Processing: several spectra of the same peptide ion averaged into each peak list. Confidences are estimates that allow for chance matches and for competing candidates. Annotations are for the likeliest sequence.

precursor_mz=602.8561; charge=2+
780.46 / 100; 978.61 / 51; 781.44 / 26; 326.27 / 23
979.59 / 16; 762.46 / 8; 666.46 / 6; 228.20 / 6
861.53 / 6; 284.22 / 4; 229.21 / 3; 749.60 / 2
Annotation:
y6	666.46
y8 +GG	780.46
y10 +VV	978.61
b3 +ILV	326.27
y8-H2O	762.46
y9-H2O	861.53
y8 isotope	781.44
y10 isotope	979.59
Candidates, best first:
1) ILVVGGTGYLGR	high
Modified residues: none | Theoretical neutral mass: 1203.6976 Da | Source protein: Isoflavone reductase homolog IRL (IRL, P52580) | Position in protein: 8-19 | Taxon: Zea mays | Residues whose order the peaks leave open: T7-R12

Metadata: Material from Zea mays was analysed. The technique used to fragment the peptides was HCD. MS2 resolution: low (0.5 m/z tolerance).